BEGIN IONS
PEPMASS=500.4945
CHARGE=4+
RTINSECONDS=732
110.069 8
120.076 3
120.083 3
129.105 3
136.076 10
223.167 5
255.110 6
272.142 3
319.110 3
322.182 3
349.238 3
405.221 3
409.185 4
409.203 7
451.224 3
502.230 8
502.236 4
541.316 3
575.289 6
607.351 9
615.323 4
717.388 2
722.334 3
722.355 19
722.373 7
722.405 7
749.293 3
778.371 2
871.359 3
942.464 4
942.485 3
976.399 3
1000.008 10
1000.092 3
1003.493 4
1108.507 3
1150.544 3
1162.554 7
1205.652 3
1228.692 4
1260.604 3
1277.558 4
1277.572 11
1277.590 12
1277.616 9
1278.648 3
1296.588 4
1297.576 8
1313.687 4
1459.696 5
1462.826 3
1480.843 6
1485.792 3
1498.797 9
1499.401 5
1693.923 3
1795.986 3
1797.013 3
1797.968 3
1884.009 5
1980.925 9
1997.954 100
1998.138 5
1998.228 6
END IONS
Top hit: DRHLYFACRDDRERF
Estimated confidence: 99%
Chemical formula: C86H127N29O25S | Theoretical neutral mass: 1997.9279 Da | Cleavages seen: 8 of 14 | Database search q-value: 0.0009 | From protein: Golgi apparatus protein 1 (GLG1, Q92896) | Residues: 309-323 | Taxon: Homo sapiens | Measured neutral mass: 1997.949 Da
Peaks accounted for:
110.069 imm H
120.083 imm F
136.076 imm Y
255.110 b2-NH3
272.142 b2
322.182 y2
409.203 b3
451.224 y3
607.351 y4
722.355 y5
942.464 y14++
1150.544 y9-NH3
1162.554 b9
1260.604 b10-NH3
1277.590 b10
1296.588 y10-H2O
1297.576 y10-NH3
1459.696 y11-H2O

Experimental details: Source species: Homo sapiens. Sample details: run type: fraction series; strain: IHW09063; material: HLA-homozygous B lymphoblastoid cells; medium: RPMI with 15% fetal bovine serum and sodium pyruvate; extract: HLA-DQ-bound peptides (SPVL3 antibody affinity eluate); fraction: RP-HPLC fraction 20. No protease was added before measurement. The instrument was TripleTOF 5600.